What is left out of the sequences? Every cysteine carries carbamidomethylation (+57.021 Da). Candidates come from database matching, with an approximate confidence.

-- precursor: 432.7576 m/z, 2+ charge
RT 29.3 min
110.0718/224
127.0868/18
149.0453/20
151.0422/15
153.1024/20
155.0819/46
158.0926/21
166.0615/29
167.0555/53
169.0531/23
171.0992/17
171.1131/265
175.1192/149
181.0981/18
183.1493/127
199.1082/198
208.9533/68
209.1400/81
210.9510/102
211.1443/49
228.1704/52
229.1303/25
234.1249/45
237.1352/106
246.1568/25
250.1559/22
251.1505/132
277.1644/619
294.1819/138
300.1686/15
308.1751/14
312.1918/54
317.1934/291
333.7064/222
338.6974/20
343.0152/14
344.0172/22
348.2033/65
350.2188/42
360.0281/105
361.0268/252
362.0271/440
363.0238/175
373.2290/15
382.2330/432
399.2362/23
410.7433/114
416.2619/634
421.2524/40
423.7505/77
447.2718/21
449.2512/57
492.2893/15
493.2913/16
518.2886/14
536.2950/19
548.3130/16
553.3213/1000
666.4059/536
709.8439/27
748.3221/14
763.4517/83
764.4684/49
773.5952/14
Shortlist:
1) TPLHVAAR, probability 99%
Formula: C38H65N13O10
Intensity explained: 75%
Measured neutral mass: 863.501 Da
Order not fixed by the main ion series: none
Ion assignments: 175.1192 y1, 246.1568 y2, 317.1934 y3, 416.2619 y4, 553.3213 y5, 277.1644 y5^2, 666.4059 y6, 333.7064 y6^2, 763.4517 y7, 382.2330 y7^2, 199.1082 b2, 312.1918 b3, 449.2512 b4, 158.0926 y1-NH3, 229.1303 y2-NH3, 300.1686 y3-NH3, 399.2362 y4-NH3, 536.2950 y5-NH3, 181.0981 b2-H2O, 294.1819 b3-H2O, 171.1131 a2, 423.7505 precursor-H2O^2, 183.1493 int. PL-CO, 209.1400 int. HV-CO, 211.1443 int. PL, 237.1352 int. HV, 251.1505 int. LH, 348.2033 int. PLH, 350.2188 int. LHV, 447.2718 int. PLHV, 110.0718 H immonium

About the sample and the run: Sample origin: Homo sapiens. The experiment used HCD for fragmentation.